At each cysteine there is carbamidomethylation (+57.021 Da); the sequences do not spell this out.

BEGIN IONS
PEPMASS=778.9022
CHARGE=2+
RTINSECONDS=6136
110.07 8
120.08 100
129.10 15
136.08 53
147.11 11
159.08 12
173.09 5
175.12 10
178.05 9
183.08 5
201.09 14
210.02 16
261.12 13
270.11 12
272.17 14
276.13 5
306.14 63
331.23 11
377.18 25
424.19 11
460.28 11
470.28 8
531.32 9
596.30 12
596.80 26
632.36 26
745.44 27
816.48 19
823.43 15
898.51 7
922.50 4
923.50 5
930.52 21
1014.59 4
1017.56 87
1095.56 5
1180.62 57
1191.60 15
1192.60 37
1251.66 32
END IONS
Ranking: {"TGFAYSNAITAEALK": 0.99}
Modified residues: none; Elemental formula: C70H109N17O23; Theoretical neutral mass: 1555.7882 Da; Error: +1.0 ppm; Bonds covered: 12 of 14; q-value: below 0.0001; Protein: Metalloprotease TldD (PA4474, Q9HVU7); Protein positions: 78-92; Order taken from the database: T1-G2, A13-L14
Peak assignments:
mz,ion
120.08,imm F
129.10,y1-H2O
136.08,imm Y
147.11,y1
159.08,b2
173.09,internal TA
183.08,internal AE-H2O
201.09,internal AE
276.13,internal GFA
306.14,b3
331.23,y3
377.18,b4
460.28,y4
531.32,y5
632.36,y6
745.44,y7
816.48,y8
930.52,y9
1017.56,y10
1180.62,y11
1251.66,y12

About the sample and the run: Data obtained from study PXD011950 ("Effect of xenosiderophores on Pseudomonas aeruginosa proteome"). Species sampled: Pseudomonas aeruginosa PAO1. Conditions of this sample: strain: PAO1; material: cell lysate; medium: iron-starvation medium. The digest was prepared with trypsin. Note that the instrument was Q Exactive.